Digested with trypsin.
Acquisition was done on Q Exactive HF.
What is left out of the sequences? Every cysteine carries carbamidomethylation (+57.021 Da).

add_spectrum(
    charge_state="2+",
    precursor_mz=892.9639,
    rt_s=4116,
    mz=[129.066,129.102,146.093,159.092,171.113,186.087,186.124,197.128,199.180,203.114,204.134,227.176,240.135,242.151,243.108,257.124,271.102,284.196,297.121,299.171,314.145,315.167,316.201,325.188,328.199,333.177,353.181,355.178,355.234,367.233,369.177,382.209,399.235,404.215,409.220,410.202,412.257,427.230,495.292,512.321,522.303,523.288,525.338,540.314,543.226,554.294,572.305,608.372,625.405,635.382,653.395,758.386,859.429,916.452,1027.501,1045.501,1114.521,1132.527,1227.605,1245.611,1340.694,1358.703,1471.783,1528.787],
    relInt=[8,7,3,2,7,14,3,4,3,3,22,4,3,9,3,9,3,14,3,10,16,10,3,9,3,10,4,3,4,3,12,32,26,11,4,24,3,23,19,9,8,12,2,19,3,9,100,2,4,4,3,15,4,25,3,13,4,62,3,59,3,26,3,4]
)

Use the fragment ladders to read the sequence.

The precursor has m/z 892.9639 and charge 2+, which gives a neutral mass of 1783.913 Da.

Reading from the C-terminal end, the y series starts at water plus a proton (19.018):
y2 204.134: +185.116 = maybe G + K; order not shown
y3 333.177: +129.043 = E
y4 404.215: +71.038 = A
y6 572.305: +168.090 = maybe A + P; order not shown
y7 758.386: +186.081 = W
y8 859.429: +101.043 = T
y9 916.452: +57.023 = G
y10 1045.501: +129.049 = E
y11 1132.527: +87.026 = S
y12 1245.611: +113.084 = L/I
y13 1358.703: +113.092 = L/I
y14 1471.783: +113.080 = L/I
y15 1528.787: +57.004 = G
Step from the final y ion to the whole peptide (MH+): 256.13 = possibly Q + Q

For the b series, read from the N-terminus and start from a proton (1.007):
b? 129.066: +128.059 = maybe Q, or A + G; order not shown
b? 257.124: +128.058 = Q
b? 314.145: +57.021 = G
b? 427.230: +113.085 = L/I
b? 540.314: +113.084 = L/I
b? 653.395: +113.081 = L/I

Together the steps give <gap 128.059>QGLLLSEGTW<gap 168.090>AE<gap 185.116>, with each open stretch written as its mass. L is written for L/I.

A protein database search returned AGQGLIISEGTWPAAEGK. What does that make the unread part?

128.059 = AG (calculated 128.059)
168.090 = PA (calculated 168.090)
185.116 = GK (calculated 185.116)
Whole peptide: calculated 1783.910 Da, measured 1783.913.

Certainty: high
Annotated peaks: 572.31 -> y6, 1132.53 -> y11, 1245.61 -> y12, 1358.70 -> y13, 399.24 -> a5, 916.45 -> y9, 410.20 -> b5-NH3, 427.23 -> b5, 204.13 -> y2, 540.31 -> b6, 314.15 -> b4, 758.39 -> y7, 186.09 -> internal-GQ, 284.20 -> internal-GLI, 1045.50 -> y10, 523.29 -> b6-NH3, 369.18 -> internal-PAAE, 404.22 -> y4, 299.17 -> internal-QGL, 333.18 -> y3, 315.17 -> y3-H2O, 257.12 -> b3, 512.32 -> a6, 554.29 -> y6-H2O, 522.30 -> b6-H2O, 129.07 -> b2, 171.11 -> internal-GL, 129.10 -> y1-H2O, 859.43 -> y8, 1114.52 -> y11-H2O, 625.41 -> a7, 409.22 -> b5-H2O, 227.18 -> internal-LI, 1528.79 -> y15, 635.38 -> b7-H2O, 1227.61 -> y12-H2O, 199.18 -> internal-LI-CO, 240.14 -> internal-PAA, 243.11 -> internal-GQG, 186.12 -> y2-H2O, 653.40 -> b7, 412.26 -> internal-QGLI, 1471.78 -> y14, 1340.69 -> y13-H2O, 297.12 -> b4-NH3, 355.18 -> internal-WPA, 159.09 -> imm. W